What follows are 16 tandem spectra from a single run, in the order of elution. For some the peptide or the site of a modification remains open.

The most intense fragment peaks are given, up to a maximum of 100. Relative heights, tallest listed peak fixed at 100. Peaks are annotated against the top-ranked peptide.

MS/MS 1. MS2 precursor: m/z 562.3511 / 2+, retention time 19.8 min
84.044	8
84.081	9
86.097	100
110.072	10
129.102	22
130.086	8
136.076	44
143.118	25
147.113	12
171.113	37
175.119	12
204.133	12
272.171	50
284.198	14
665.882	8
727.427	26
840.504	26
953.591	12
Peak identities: immonium K-17 84.08, immonium L/I 86.10, y1-18 129.10, y1-17 130.09, a2 143.12, y1 147.11, b2 171.11, y2 204.13, b3 284.20, y7 727.43, y8 840.50, y9 953.59
Peptide matches:
1) VAILGRPNVGK - 0.99
Formula: C50H90N16O13; Precursor mass error: +0.3 ppm; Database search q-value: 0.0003

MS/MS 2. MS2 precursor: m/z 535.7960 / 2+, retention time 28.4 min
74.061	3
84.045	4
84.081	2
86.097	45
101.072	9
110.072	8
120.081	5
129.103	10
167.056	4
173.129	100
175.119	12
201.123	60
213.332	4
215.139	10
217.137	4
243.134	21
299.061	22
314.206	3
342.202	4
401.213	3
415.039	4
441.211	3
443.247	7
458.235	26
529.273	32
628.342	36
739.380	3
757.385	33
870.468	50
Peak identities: a1 74.06, immonium E-18 84.05, immonium L/I 86.10, a2 173.13, y1 175.12, b2 201.12, int(IE-28) 215.14, int(IE) 243.13, b3 314.21, int(VIE) 342.20, y3 401.21, y4-17 441.21, b4 443.25, y4 458.24, y5 529.27, y6 628.34, y7-18 739.38, y7 757.39, y8 870.47
Peptide matches:
1) TVIEVAGPER - 0.99
Formula: C46H79N13O16; Precursor mass error: +0.6 ppm; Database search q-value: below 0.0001

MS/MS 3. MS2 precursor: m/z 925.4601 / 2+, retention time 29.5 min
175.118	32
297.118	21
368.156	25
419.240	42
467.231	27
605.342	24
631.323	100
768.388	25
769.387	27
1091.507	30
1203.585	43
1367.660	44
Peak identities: y1 175.12, b4-17 297.12, b5-17 368.16, y3 419.24, b6-17 467.23, y5 631.32, y6 768.39, y10 1203.59
Peptide matches:
1) QGAGAVYLNAHHPDIMR - 0.90
Formula: C80H124N26O23S; Precursor mass error: +0.2 ppm; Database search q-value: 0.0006

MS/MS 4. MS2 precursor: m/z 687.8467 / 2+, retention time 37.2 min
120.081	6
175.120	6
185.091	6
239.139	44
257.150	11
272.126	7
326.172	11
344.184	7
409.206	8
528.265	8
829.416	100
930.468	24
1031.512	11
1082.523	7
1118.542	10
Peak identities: y1 175.12, b2-18 239.14, b2 257.15, b3-18 326.17, b3 344.18, b5-18 528.27, y8 829.42, y9 930.47, y10 1031.51, y11 1118.54
Peptide matches:
1) [Acetyl]-TLSTTPEQASAAR - 0.90
Formula: C56H95N17O23; Precursor mass error: +0.1 ppm; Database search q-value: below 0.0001

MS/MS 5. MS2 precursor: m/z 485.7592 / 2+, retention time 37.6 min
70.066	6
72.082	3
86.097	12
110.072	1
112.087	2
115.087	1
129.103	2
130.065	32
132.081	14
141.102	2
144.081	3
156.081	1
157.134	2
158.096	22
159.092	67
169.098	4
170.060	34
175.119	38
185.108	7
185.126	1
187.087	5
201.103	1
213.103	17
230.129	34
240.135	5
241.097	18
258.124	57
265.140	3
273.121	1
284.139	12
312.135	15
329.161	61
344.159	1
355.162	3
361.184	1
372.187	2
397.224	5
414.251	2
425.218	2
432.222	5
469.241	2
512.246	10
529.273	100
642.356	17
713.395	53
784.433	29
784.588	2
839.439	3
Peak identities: immonium P 70.07, immonium L/I 86.10, immonium R-17 112.09, int(PA-28) 141.10, immonium W 159.09, int(PA) 169.10, y1 175.12, a2 230.13, int(PAA) 240.14, b2 258.12, y5(2+) 265.14, y2-17 273.12, b3 329.16, y3-17 344.16, int(PAAD) 355.16, y3 361.18, y4 432.22, y5-17 512.25, y5 529.27, y6 642.36, y7 713.40, y8 784.43
Peptide matches:
1) WAALPAADR - 0.99
Formula: C44H67N13O12; Precursor mass error: +0.7 ppm; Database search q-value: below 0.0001

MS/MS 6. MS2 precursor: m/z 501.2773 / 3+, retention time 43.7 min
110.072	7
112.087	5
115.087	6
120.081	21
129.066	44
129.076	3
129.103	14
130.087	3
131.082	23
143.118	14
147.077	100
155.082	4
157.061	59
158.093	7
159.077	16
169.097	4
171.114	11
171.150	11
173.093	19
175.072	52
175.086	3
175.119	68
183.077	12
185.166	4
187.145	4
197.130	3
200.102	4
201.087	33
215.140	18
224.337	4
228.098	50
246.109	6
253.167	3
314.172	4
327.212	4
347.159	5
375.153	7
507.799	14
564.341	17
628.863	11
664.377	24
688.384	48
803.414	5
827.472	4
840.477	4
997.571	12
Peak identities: immonium R-17 112.09, int(SA-28) 131.08, int(LG-28) 143.12, a2 147.08, b2-18 157.06, y1-17 158.09, int(SA) 159.08, int(PA) 169.10, int(LG) 171.11, int(AE-28) 173.09, b2 175.07, y1 175.12, int(AE-18) 183.08, int(TL-28) 187.15, int(TL-18) 197.13, int(AE) 201.09, int(TL) 215.14, b3-18 228.10, b3 246.11, int(AEL) 314.17, int(GLR) 327.21, a4 347.16, b4 375.15, y9(2+) 507.80, y10(2+) 564.34, y11(2+) 628.86, y12(2+) 664.38, y6 688.38, y9-17 997.57
Peptide matches:
1) SSAELGLRPAMTLR - 0.90
Formula: C63H112N20O20S; Precursor mass error: +1.2 ppm; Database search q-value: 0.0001

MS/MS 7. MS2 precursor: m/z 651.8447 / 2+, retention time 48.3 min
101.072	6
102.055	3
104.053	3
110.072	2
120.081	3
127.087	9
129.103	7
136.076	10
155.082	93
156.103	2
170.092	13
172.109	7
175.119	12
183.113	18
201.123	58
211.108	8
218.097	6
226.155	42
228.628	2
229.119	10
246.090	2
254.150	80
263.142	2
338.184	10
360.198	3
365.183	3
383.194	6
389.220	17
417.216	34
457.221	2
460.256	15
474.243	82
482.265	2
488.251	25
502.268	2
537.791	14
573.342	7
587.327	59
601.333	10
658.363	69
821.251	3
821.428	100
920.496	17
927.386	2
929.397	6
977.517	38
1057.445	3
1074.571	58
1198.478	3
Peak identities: a1 102.06, int(PG-28) 127.09, immonium Y 136.08, int(PG) 155.08, y1 175.12, a2 201.12, b2-18 211.11, b2 229.12, int(VPG) 254.15, y4 360.20, b4-18 365.18, b4 383.19, int(PGVY) 417.22, y6-17 457.22, y6 474.24, b5 482.27, int(PGVYA) 488.25, y12(2+) 537.79, y7 587.33, int(PGVYAL) 601.33, y8 658.36, y9 821.43, y10 920.50, y11 977.52, y12 1074.57
Peptide matches:
1) EVPGVYALGGGGAR - 0.99
Formula: C57H91N17O18; Precursor mass error: +1.6 ppm; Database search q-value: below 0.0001

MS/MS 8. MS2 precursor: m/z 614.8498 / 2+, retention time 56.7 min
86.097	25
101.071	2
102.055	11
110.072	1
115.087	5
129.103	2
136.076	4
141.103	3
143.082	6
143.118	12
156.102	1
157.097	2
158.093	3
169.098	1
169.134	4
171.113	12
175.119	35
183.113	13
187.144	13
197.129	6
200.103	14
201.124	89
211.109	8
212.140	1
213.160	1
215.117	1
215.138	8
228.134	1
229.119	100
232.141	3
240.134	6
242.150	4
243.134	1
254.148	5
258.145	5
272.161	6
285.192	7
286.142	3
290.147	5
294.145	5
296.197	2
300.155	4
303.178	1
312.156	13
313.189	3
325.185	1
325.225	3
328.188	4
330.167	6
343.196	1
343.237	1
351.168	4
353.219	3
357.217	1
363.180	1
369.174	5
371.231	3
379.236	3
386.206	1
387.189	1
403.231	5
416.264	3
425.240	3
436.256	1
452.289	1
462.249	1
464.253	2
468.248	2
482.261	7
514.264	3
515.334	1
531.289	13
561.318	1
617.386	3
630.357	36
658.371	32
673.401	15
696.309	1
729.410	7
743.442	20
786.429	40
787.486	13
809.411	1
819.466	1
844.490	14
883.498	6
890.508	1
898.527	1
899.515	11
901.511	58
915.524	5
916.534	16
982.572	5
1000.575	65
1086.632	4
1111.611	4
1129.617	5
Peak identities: immonium L/I 86.10, immonium Q 101.07, immonium E 102.06, int(VG-28) 129.10, int(VG) 157.10, y1-17 158.09, y1 175.12, int(TI-28) 187.14, int(TI-18) 197.13, a2 201.12, b2-18 211.11, int(IV) 213.16, int(TI) 215.14, int(VQ) 228.13, b2 229.12, int(VGT-18) 240.13, int(QL) 242.15, int(GTI-18) 254.15, int(VGT) 258.15, int(GTI) 272.16, int(EVG) 286.14, y2 290.15, b3 328.19, int(VGTI) 371.23, y3-17 386.21, int(EVGT) 387.19, y3 403.23, b5-18 468.25, y4-17 514.26, y4 531.29, y5 630.36, y6 743.44, y7 844.49, y8-18 883.50, y8 901.51, y9-18 982.57, y9 1000.58, y10-18 1111.61, y10 1129.62
Peptide matches:
1) VEVGTIVQLDR - 0.99
Formula: C53H93N15O18; Precursor mass error: +2.2 ppm; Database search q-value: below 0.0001
Probable second peptide in the scan: AAGLELGTVIQR [z=2] - b2 143.08, b3 200.10, y2 303.18, b4 313.19, y3 416.26, y4 515.33, y6 673.40, y8 915.52

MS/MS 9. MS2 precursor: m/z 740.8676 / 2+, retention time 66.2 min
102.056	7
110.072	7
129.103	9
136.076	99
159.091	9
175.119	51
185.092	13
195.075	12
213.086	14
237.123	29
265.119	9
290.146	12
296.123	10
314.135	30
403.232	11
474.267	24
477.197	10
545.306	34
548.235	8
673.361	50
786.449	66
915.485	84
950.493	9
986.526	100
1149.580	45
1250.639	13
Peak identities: a1 102.06, immonium Y 136.08, y1 175.12, b2-18 213.09, int(TY-28) 237.12, int(TY) 265.12, y2 290.15, b3-18 314.14, y3 403.23, y4 474.27, b4-18 477.20, y5 545.31, b5-18 548.24, y6 673.36, y7 786.45, y8 915.49, y9 986.53, y10 1149.58, y11 1250.64
Peptide matches:
1) ETTYAELQAAIDR - 0.99
Formula: C63H101N17O24; Precursor mass error: +0.1 ppm; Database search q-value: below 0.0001

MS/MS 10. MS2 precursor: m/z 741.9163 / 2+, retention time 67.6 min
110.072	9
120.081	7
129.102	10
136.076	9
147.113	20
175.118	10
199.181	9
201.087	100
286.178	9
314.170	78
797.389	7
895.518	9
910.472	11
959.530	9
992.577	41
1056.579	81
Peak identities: y1-18 129.10, y1 147.11, b2 201.09, a3 286.18, b3 314.17, y9 959.53, y10-64 992.58, y10 1056.58
Peptide matches:
1) AEIIPPAEM[Oxidation]LAAIK - 0.65
2) AEIIPPAEM[Oxidation]LAALK - 0.20

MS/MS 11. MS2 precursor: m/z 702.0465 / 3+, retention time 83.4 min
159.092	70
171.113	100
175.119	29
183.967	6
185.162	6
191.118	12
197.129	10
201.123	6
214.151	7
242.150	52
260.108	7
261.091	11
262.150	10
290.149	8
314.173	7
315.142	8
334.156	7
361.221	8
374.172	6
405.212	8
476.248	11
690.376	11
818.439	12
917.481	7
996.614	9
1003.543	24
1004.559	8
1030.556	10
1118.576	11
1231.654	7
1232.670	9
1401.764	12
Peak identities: immonium W 159.09, b2 171.11, y1 175.12, a3 214.15, b3 242.15, int(AAF) 290.15, int(FW) 334.16, y3 405.21, y4 476.25, y6 690.38, y7 818.44, y9 1003.54, y10 1118.58, y11 1231.65, y13 1401.76
Peptide matches:
1) VAAFWQGLLDGKQTLATER - 0.99
Formula: C95H150N26O28; Precursor mass error: +3.0 ppm; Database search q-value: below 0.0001

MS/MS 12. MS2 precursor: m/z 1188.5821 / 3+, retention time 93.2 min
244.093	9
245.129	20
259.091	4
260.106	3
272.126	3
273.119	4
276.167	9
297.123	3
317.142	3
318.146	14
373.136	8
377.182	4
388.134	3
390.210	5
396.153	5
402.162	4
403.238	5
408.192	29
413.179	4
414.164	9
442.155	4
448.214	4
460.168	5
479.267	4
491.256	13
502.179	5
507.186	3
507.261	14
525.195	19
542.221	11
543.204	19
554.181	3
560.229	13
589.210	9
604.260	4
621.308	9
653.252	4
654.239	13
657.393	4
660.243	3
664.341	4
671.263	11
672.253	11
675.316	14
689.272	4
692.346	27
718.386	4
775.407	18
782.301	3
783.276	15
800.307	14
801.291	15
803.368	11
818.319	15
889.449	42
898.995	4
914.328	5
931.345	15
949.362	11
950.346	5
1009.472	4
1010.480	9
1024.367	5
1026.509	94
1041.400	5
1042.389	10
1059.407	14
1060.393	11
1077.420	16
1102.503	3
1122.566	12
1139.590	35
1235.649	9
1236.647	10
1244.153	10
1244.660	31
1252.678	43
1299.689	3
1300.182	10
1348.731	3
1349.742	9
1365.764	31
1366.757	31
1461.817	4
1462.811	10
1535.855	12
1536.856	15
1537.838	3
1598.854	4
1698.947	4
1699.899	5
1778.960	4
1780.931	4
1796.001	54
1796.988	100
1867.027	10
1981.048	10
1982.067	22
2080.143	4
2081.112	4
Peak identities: int(NE) 244.09, int(PF) 245.13, int(EE) 259.09, int(MQ) 260.11, int(ASN) 273.12, y2 276.17, b4 317.14, int(PYG) 318.15, int(NEE) 373.14, int(YVN) 377.18, int(EEE) 388.13, y3 390.21, int(ASNE) 402.16, int(PFY) 408.19, b5-18 413.18, b5-17 414.16, int(SNEE) 460.17, y4 491.26, int(NEEE) 502.18, int(PFYV) 507.26, b6-18 542.22, b6-17 543.20, b6 560.23, int(PFYVN) 621.31, int(PYGIIL) 657.39, b7-18 671.26, b7-17 672.25, b7 689.27, int(PFYVNA) 692.35, y6 718.39, y7 775.41, b8-18 800.31, b8-17 801.29, b8 818.32, y8 889.45, b9-18 931.35, b9 949.36, y9-17 1009.47, y9 1026.51, b10-18 1059.41, b10-17 1060.39, b10 1077.42, y10-17 1122.57, y10 1139.59, y11-17 1235.65, y11-17 iso1 1236.65, y22(2+) 1244.15, y11 1252.68, y23-17(2+) 1299.69, y12-17 1348.73, y12 1365.76, y12 iso1 1366.76, y13-17 1461.82, y14 1535.86, y14 iso1 1536.86, y15 1698.95, y16-17 1778.96, y16 1796.00, y17 1867.03, y18 1981.05, y18 iso1 1982.07, y19 2080.14
Peptide matches:
1) GTASNEEEMQPFYVNAPYGIILIHNGNLTNTR - 0.99
Formula: C156H239N43O51S; Precursor mass error: +2.6 ppm; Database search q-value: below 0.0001

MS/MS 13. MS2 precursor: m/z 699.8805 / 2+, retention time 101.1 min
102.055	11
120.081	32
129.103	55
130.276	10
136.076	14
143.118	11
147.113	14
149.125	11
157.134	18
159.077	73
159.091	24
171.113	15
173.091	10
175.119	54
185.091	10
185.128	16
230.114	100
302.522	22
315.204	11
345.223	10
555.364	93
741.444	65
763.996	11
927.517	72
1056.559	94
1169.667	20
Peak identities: immonium E 102.06, int(LG-28) 143.12, int(AI-28) 157.13, b2 159.08, immonium W 159.09, int(LG) 171.11, y1 175.12, int(AI) 185.13, b3 230.11, y3 345.22, y5 555.36, y6 741.44, y7 927.52, y8 1056.56, y9 1169.67
Peptide matches:
1) SAAIEWWPLGIR - 0.99
Formula: C67H99N17O16; Precursor mass error: +0.6 ppm; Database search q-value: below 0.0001

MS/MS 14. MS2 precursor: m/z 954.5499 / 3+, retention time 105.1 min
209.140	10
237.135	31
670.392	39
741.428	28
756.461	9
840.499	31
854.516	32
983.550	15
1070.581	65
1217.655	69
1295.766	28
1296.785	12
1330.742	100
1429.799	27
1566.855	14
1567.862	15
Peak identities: int(VH-28) 209.14, int(VH) 237.14, y6 670.39, y7 741.43, b8 840.50, y8 854.52, y9 983.55, y10 1070.58, y11 1217.66, b12 1295.77, y12 1330.74, y13 1429.80, y14 1566.86, y14 iso1 1567.86
Peptide matches:
1) RVLSVIGDKEVVHVLFSEIAPLVADR - 0.90
Formula: C130H217N35O37; Precursor mass error: +3.6 ppm; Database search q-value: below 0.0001

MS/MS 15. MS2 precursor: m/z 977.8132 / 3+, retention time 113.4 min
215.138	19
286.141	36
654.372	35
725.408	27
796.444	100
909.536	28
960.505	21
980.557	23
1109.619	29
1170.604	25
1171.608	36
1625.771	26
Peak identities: y6 654.37, y7 725.41, y8 796.44, y9 909.54, y10 980.56, y11 1109.62
Peptide matches:
1) AIDPSASWISAGM[Oxidation]TGDFVEAIAAGATHLR - 0.40
2) AVEPSASWISAGM[Oxidation]TGDFVEAIAAGATHLR - 0.15

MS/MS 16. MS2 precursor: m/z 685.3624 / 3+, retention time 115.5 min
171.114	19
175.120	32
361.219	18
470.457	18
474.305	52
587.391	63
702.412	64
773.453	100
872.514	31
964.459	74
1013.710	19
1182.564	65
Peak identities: int(AV) 171.11, y1 175.12, y3 361.22, y4 474.31, y5 587.39, y6 702.41, y7 773.45, y8 872.51, b8 964.46, b10 1182.56
Peptide matches:
1) YVDRMDLAFAVADLIVSR - 0.90
Formula: C92H148N24O27S; Precursor mass error: -0.6 ppm; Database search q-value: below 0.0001

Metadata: Organism: Microbacterium sp. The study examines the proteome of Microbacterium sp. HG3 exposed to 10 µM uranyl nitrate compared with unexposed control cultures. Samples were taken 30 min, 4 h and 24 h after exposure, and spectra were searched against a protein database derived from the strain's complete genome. The sample: strain: HG3. The proteins underwent trypsin digestion. Run on Q Exactive HF.